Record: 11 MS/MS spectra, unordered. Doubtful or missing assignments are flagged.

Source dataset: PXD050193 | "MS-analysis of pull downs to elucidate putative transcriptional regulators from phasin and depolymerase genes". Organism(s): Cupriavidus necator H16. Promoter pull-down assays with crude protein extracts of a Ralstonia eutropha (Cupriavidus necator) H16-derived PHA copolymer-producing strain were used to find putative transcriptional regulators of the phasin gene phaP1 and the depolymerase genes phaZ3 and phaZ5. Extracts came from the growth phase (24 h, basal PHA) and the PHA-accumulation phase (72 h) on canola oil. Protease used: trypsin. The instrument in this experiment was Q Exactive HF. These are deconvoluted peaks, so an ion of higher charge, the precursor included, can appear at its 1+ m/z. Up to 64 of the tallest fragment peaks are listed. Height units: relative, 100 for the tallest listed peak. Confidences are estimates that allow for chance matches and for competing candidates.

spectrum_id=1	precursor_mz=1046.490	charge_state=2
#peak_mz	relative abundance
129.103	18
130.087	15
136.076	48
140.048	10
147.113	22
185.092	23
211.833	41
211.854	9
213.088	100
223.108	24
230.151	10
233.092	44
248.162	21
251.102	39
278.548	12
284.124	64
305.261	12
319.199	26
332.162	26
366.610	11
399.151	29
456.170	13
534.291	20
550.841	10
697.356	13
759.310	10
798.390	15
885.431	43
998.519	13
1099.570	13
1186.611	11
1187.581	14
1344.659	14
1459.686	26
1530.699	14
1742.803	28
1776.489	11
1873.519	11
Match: unidentified

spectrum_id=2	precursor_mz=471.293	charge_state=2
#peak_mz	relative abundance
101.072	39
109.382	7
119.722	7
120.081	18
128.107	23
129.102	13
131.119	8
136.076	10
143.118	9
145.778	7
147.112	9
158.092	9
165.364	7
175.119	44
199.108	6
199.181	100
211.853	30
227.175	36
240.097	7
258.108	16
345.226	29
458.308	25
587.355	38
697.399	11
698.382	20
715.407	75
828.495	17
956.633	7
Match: LLQELGLR [98%]
Peak labels:
ion	m/z
y1 +R	175.119
y3 +GL	345.226
y4 +L	458.308
y5 +E	587.355
y6 +Q	715.407
y7 +L	828.495
b2 +LL	227.175
y1-NH3	158.092
y6-H2O	697.399
y6-NH3	698.382
a2	199.181
int. QE-H2O	240.097
int. QE	258.108
imm(Q)	101.072

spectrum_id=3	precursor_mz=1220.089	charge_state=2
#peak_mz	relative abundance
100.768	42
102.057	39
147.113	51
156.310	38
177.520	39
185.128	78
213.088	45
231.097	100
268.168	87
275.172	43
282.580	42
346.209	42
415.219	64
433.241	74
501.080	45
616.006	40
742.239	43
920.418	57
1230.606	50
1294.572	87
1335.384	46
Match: none found

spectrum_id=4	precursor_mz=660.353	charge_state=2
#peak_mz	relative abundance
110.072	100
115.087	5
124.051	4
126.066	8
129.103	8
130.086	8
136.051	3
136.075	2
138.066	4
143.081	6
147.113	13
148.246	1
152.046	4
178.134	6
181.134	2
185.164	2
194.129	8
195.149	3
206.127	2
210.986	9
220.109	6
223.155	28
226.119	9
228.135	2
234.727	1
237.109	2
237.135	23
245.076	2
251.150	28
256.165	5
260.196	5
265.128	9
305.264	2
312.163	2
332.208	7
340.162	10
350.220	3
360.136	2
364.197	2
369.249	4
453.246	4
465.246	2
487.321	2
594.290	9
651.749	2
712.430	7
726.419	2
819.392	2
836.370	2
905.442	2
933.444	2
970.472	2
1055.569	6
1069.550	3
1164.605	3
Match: unassigned

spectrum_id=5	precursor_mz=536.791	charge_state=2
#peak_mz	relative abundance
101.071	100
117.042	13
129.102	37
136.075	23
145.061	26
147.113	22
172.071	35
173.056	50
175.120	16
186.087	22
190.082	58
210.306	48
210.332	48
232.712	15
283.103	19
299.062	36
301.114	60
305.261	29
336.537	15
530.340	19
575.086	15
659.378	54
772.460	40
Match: DGQIELNRK [95%]
Peak labels:
ion	m/z
y1 +K	147.113
y4 +LNR	530.340
y5 +E	659.378
y6 +I	772.460
b2 +DG	173.056
b3 +Q	301.114
y1-H2O	129.102
b3-H2O	283.103
a2	145.061
imm(Q)	101.071

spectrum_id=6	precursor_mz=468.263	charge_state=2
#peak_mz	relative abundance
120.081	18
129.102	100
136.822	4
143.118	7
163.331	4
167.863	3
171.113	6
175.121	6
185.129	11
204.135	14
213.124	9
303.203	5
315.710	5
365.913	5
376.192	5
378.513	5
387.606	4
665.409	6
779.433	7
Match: no peptide assigned

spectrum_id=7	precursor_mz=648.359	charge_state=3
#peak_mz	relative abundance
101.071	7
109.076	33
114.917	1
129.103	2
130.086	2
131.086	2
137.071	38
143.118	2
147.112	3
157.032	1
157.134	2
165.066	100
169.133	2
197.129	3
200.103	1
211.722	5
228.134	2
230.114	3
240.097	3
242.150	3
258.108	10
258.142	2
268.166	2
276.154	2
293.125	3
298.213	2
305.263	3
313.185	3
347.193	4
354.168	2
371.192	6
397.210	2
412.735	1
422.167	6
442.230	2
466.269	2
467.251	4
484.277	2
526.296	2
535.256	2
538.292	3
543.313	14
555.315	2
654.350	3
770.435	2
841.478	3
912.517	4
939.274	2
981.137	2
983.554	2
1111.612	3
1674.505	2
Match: no confident match

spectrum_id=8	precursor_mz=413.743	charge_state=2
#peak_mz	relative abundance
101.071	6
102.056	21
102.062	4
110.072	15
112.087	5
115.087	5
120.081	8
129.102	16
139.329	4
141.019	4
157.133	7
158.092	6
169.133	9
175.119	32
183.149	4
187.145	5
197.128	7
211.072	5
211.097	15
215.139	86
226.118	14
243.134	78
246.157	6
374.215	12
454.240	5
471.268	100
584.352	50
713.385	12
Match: LELPQAR [98%]
Peak labels:
ion	m/z
y1 +R	175.119
y2 +A	246.157
y3 +Q	374.215
y4 +P	471.268
y5 +L	584.352
b2 +LE	243.134
y1-NH3	158.092
y4-NH3	454.240
a2	215.139
int. PQ	226.118
imm(Q)	101.071
imm(E)	102.056
imm(R-NH3)	112.087

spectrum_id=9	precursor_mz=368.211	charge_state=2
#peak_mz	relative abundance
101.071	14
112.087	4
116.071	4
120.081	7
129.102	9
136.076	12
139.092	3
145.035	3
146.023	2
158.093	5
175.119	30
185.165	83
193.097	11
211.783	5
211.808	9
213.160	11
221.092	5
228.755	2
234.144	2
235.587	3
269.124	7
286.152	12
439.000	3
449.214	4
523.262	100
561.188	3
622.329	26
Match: none found

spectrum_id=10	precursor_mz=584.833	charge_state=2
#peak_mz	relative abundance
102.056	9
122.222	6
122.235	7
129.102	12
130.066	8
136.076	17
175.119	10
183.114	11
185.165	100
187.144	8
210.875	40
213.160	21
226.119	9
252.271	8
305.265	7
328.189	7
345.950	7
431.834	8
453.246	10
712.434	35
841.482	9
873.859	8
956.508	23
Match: none found

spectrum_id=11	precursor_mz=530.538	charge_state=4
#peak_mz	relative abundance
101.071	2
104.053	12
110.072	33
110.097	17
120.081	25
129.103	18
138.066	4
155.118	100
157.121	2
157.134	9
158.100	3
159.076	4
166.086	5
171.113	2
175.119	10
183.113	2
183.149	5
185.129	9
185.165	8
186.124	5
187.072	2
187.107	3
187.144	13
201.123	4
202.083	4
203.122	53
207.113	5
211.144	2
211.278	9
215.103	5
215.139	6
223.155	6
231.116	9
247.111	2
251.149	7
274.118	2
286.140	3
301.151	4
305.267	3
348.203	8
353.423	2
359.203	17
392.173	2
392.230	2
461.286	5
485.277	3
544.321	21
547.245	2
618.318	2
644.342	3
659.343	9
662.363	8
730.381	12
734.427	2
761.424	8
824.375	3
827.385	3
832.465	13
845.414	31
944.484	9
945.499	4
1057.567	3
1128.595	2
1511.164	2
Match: not identified